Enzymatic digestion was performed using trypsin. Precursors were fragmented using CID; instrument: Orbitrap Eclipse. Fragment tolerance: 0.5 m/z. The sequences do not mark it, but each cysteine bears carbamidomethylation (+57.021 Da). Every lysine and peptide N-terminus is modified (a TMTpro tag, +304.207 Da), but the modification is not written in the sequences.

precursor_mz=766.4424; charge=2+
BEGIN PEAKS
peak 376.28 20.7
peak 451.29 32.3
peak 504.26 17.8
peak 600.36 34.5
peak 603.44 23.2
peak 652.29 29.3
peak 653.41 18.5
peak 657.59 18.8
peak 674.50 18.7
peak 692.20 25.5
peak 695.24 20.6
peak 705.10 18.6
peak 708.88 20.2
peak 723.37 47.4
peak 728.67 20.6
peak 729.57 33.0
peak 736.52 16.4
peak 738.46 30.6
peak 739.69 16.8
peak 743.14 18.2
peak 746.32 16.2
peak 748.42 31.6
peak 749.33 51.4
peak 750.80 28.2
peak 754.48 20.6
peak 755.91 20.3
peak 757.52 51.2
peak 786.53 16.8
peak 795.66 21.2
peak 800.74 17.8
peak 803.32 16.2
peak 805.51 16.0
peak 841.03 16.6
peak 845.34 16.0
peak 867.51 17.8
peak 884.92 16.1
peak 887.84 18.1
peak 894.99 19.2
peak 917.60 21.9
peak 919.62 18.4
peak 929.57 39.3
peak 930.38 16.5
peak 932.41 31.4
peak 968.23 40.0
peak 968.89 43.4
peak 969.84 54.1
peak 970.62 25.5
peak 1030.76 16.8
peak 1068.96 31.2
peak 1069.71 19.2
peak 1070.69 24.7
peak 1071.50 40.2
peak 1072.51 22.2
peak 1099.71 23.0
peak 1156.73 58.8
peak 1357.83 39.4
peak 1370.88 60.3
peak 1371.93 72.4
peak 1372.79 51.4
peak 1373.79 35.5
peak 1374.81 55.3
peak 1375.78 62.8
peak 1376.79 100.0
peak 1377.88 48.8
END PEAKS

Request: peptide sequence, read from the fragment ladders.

The precursor's neutral mass is 1530.870 Da, given m/z 766.4424 and charge 2+.

For the y series, read from the C-terminus and start from water plus a proton (19.018):
y 600.36: +581.34 = a gap (residues unknown)
y 729.57: +129.21 = E
y 929.57: +200.00 = a gap that could be A + E, or L/I + S, or T + V
y 1099.71: +170.14 = a gap that could be A + V, or G + L/I
y 1156.73: +57.02 = G
From the final y ion to the full peptide (MH+): 375.15 = A with the terminal +304.21

b fragments, read from the N-terminus, starting with one proton (1.007):
b1 376.28: +375.27 = A with the terminal +304.21
b 504.26: +127.98 = a gap that could be Q, or A + G
b 603.44: +99.18 = V
b 674.50: +71.06 = A
b 803.32: +128.82 = E
b 932.41: +129.09 = E
b 1357.83: +425.42 = a gap (residues unknown)
Mass difference, last b ion to MH+ minus H2O: 156.04 = R

Joining the ladders at b 504.26 and y 1099.71: 71.09 = A

Reading, N- to C-terminus: AGAVAEE<425.42>R (unresolved stretches are given as masses).

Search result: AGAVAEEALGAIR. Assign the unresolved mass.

425.42 = ALGAI (calculated 425.264)
The whole peptide comes to 1530.869 Da, against 1530.870 measured.

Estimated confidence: 99%
Matched peaks:
- b1, 376.28
- b3, 504.26
- y6, 600.36
- b4, 603.44
- b5, 674.50
- y7, 729.57
- precursor-18(2+), 757.52
- b6, 803.32
- y9, 929.57
- y9+i, 930.38
- b7, 932.41
- y11, 1099.71
- y12, 1156.73
- b12, 1357.83